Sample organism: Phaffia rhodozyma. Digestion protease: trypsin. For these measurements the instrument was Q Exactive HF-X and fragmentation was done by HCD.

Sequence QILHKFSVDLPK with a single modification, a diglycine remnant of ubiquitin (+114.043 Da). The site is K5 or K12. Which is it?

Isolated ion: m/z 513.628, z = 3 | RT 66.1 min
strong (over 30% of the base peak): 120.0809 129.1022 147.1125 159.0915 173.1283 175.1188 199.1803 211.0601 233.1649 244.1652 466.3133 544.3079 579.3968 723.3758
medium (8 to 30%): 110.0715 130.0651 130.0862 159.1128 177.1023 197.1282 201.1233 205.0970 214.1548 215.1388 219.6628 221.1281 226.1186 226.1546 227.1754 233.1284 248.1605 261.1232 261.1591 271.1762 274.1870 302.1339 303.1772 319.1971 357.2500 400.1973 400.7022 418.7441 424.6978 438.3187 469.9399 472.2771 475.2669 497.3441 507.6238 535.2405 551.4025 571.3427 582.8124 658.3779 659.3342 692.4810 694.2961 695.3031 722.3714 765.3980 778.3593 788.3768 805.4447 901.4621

Ion(s) y1 at 147.1125, y2 at 244.1652 and y6 at 658.3779: match for K5, no match for K12. Modification site K5, peptide QILHK[+114.0429]FSVDLPK.

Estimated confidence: 99%
Peak identities:
- 147.1125: y1
- 244.1652: y2
- 357.2500: y3
- 472.2771: y4
- 571.3427: y5
- 658.3779: y6
- 805.4447: y7
- 129.1022: y1-H2O
- 130.0862: y1-NH3
- 226.1546: y2-H2O
- 475.2669: b4-NH3
- 582.8124: b9-H2O^2+
- 214.1548: a2
- 507.6238: parent-H2O^3+
- 302.1339: SVD internal
- 110.0715: imm. H
- 120.0809: imm. F